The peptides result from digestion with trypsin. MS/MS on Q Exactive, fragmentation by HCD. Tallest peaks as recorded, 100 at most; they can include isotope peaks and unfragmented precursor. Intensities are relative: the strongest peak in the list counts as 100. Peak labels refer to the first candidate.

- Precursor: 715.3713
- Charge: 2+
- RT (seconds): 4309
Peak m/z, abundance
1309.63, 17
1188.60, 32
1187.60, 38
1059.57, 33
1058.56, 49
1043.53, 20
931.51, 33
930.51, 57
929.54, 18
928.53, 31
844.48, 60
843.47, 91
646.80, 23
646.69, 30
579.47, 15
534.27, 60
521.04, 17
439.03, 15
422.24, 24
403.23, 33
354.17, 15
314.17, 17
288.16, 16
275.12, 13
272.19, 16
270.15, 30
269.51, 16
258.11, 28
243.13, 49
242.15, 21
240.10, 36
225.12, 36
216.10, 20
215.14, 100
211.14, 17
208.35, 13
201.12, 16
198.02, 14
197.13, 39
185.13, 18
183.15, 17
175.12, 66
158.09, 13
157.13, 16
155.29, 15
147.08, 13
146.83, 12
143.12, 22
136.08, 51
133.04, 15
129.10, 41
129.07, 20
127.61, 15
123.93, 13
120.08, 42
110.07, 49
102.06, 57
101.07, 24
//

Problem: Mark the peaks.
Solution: 175.12 [y1 +R], 403.23 [y3 +LD], 534.27 [y4 +M], 843.47 [y7 +PLV], 422.24 [y7 2+], 930.51 [y8 +S], 1058.56 [y9 +Q], 1187.60 [y10 +E], 243.13 [b2 +EI], 158.09 [y1-NH3], 225.12 [b2-H2O], 354.17 [b3-H2O], 102.06 [a1], 215.14 [a2], 183.15 [int PL-CO], 211.14 [int PL], 216.10 [int QS], 240.10 [int EQ-H2O], 258.11 [int EQ], 101.07 [immonium Q], 844.48 [y7 iso1], 931.51 [y8 iso1], 1188.60 [y10 iso1]

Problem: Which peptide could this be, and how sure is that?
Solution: EIEQSPLVMLDR
Match confidence: confident
Other possibilities: none close

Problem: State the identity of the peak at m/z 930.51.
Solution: Identity of m/z 930.51: y8 - the last 8 residues (SPLVMLDR), charge 1+.

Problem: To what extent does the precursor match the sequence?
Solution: The error is -0.2 ppm relative to the theoretical m/z of 715.3714.

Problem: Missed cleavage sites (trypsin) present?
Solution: There are none.